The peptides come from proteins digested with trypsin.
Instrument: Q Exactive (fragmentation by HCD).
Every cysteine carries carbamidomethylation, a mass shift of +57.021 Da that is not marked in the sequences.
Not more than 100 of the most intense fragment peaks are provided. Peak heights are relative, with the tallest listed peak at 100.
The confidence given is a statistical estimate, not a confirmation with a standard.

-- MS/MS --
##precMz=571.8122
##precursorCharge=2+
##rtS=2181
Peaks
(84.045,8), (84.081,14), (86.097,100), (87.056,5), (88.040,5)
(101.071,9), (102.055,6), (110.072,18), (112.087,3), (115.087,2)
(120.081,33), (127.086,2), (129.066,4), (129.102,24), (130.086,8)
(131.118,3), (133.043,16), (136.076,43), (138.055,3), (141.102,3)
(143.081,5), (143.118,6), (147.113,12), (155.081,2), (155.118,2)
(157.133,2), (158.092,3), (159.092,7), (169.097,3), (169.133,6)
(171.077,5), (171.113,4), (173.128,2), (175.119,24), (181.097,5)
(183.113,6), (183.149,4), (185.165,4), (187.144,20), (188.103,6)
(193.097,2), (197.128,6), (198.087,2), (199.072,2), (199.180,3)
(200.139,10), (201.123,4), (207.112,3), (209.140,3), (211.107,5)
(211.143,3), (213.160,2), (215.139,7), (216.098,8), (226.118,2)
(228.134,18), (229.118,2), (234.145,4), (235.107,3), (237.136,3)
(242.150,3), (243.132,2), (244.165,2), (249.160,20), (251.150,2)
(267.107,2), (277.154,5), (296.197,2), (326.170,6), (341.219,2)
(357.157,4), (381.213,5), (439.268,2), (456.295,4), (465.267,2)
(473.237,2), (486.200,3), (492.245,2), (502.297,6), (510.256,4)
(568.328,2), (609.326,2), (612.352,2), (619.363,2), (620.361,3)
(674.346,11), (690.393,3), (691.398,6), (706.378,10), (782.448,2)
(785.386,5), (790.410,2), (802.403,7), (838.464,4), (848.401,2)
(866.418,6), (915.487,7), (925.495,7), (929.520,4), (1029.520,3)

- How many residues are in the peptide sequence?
  Number of residues: 10.

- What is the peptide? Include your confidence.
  {"INLQGDIVDR": 0.99}

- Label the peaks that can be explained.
  immonium Q-17 = 84.045 | immonium L/I = 86.097 | immonium N = 87.056 | immonium D = 88.040 | immonium Q = 101.071 | immonium R-17 = 112.087 | y1-17 = 158.092 | y1 = 175.119 | a2 = 200.139 | b2-17 = 211.107 | b2 = 228.134 | b3 = 341.219 | y4 = 502.297 | y6 = 674.346 | y7 = 802.403 | y8 = 915.487

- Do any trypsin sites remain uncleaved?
  No missed cleavages.

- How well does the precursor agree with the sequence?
  +0.6 ppm, based on a calculated m/z of 571.8118.